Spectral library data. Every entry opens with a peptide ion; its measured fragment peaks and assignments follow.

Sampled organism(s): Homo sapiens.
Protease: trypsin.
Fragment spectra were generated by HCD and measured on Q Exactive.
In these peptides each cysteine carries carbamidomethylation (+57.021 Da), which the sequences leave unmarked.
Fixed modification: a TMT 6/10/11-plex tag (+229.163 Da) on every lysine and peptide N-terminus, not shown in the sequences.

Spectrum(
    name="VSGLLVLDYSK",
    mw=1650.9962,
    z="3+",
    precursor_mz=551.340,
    moz=np.array([120.081, 132.081, 136.076, 158.093, 159.092, 175.119, 183.113, 185.165, 187.087, 199.108, 213.160, 227.103, 229.118, 230.170, 245.077, 248.181, 251.102, 263.192, 271.177, 287.192, 288.203, 301.244, 329.239, 365.238, 376.276, 416.271, 417.245, 422.260, 431.246, 445.298, 450.254, 463.308, 473.292, 491.304, 504.334, 532.273, 543.333, 558.381, 579.299, 585.375, 586.377, 594.308, 626.371, 645.358, 656.420, 671.467, 680.346, 698.457, 699.461, 707.392, 708.341, 741.399, 758.445, 765.361, 769.503, 770.521, 798.528, 836.435, 840.536, 854.486, 866.424, 894.421, 935.503, 1026.643]),
    relInt=np.array([11, 3, 30, 3, 41, 17, 4, 8, 7, 3, 4, 3, 8, 41, 3, 86, 6, 3, 6, 7, 22, 9, 13, 3, 40, 6, 15, 3, 8, 6, 9, 55, 37, 3, 4, 22, 10, 24, 30, 3, 100, 19, 34, 30, 14, 7, 22, 6, 92, 15, 51, 29, 10, 3, 7, 3, 22, 34, 3, 13, 8, 16, 8, 6]),
    annotation=["", "", "immonium Y", "", "", "", "", "internal LV-CO", "", "", "internal LV", "", "internal LD", "whole tag", "", "", "internal YS", "", "", "", "", "a1", "b1", "", "y1", "b2", "", "", "", "a3", "", "y2", "b3", "", "", "", "", "a4", "", "", "b4", "", "y3", "", "", "a5", "", "", "b5", "", "", "y4", "", "", "", "", "b6", "", "", "y5", "", "", "", "b8"]
)
How sure: very strong, 99%

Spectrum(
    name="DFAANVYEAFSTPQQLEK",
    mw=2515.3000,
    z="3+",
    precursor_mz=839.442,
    moz=np.array([120.081, 136.076, 186.087, 215.139, 217.097, 226.119, 230.170, 248.181, 265.118, 293.113, 317.674, 343.255, 345.197, 354.178, 358.229, 364.151, 374.695, 376.276, 424.229, 428.759, 457.296, 472.298, 478.277, 486.290, 487.309, 492.266, 505.319, 505.762, 507.318, 532.267, 556.366, 563.303, 586.414, 594.349, 618.403, 627.403, 634.340, 698.442, 715.382, 720.388, 728.452, 729.438, 746.462, 747.382, 748.383, 769.475, 780.412, 819.457, 846.448, 847.452, 851.450, 857.494, 874.520, 916.457, 971.574, 1010.515, 1072.622, 1079.560, 1123.631, 1139.557, 1159.655, 1210.596, 1235.574, 1306.589]),
    relInt=np.array([24, 37, 4, 13, 3, 16, 33, 17, 4, 19, 6, 3, 7, 13, 6, 5, 8, 41, 22, 3, 4, 3, 3, 7, 3, 7, 26, 7, 4, 5, 4, 21, 5, 7, 24, 8, 23, 6, 7, 5, 4, 8, 19, 3, 100, 3, 7, 10, 4, 72, 4, 5, 5, 10, 47, 16, 7, 3, 5, 17, 8, 12, 3, 4]),
    annotation=["immonium F", "immonium Y", "internal AN", "", "", "internal PQ", "whole tag", "", "internal YE-CO", "internal YE", "", "", "b1", "internal PQQ", "", "internal YEA", "", "y1", "", "y5-H2O²⁺", "", "", "", "y6²⁺", "y2-H2O", "b2", "y2", "", "", "", "", "b3", "", "", "y3", "", "b4", "", "", "a5", "y4-H2O", "y4-NH3", "y4", "", "b5", "", "", "a6", "", "b6", "", "y5-NH3", "y5", "", "y6", "b7", "y7", "", "", "b8", "y8", "b9", "", ""]
)
How sure: very strong, 99%